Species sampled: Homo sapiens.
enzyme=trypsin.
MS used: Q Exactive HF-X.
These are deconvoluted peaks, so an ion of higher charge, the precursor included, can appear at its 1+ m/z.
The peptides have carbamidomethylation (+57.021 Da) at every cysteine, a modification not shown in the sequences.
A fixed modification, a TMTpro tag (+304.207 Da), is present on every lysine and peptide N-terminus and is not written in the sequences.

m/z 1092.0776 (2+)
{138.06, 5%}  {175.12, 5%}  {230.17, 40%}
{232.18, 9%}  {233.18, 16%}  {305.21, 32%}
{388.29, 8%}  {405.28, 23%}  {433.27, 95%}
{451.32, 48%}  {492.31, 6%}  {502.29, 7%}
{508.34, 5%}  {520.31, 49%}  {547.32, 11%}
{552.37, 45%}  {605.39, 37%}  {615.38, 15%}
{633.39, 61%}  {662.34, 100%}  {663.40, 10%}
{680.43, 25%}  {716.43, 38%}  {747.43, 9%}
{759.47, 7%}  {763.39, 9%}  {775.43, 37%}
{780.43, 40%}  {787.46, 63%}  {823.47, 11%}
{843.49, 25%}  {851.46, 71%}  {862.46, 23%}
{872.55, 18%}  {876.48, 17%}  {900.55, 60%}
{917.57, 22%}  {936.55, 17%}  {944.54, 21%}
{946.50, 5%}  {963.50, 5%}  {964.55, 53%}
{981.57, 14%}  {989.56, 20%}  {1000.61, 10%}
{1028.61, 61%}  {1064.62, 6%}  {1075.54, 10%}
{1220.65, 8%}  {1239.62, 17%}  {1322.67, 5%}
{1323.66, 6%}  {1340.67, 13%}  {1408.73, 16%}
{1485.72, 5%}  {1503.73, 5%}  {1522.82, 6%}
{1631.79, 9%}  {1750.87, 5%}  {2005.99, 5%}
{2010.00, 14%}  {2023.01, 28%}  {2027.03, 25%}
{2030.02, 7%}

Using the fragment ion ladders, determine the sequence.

The neutral mass calculated from the precursor m/z 1092.0776 and charge 2+ is 2182.141 Da.

Reading from the C-terminal end, the y series starts at water plus a proton (19.018):
y1 451.32: +432.30 = K(+304.21)
y2 552.37: +101.05 = T
y3 680.43: +128.06 = Q
y4 843.49: +163.06 = Y
y5 944.54: +101.05 = T
y7 1220.65: +276.11 = a gap consistent with E + F
y9 1408.73: +188.08 = a gap consistent with G + M, or S + T
What remains between the final y ion and the whole peptide (MH+)? 774.42 = a gap (residues unknown)

Reading the b ions from the N-terminus, with a proton (1.007) as the start:
b1 433.27: +432.26 = Q with the terminal +304.21
b2 547.32: +114.05 = N
b3 662.34: +115.02 = D
b4 775.43: +113.09 = L/I
b5 862.46: +87.03 = S
b6 963.50: +101.04 = T
b8 1239.62: +276.12 = a gap consistent with E + F
b9 1340.67: +101.05 = T
b10 1503.73: +163.06 = Y
b11 1631.79: +128.06 = Q
Last b -> MH+ - H2O (whole peptide): 533.35 = a gap consistent with K(+304.21) + T

These singly charged ions give only part of the sequence: QNDLST<gap 276.12>TYQTK. Leu and Ile weigh the same, so both are written L.

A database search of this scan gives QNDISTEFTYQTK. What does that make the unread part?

276.12 = EF (calculated 276.111)
Calculated mass 2182.140 Da; observed 2182.141 Da.

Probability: 0.99
Peak assignments: 305.21 cleaved tag, 405.28 a1, 433.27 b1, 451.32 y1, 547.32 b2, 552.37 y2, 662.34 b3, 663.40 y3-17, 680.43 y3, 747.43 a4, 775.43 b4, 843.49 y4, 862.46 b5, 944.54 y5, 963.50 b6, 1220.65 y7, 1239.62 b8, 1340.67 b9, 1408.73 y9, 1485.72 b10-18, 1503.73 b10, 1631.79 b11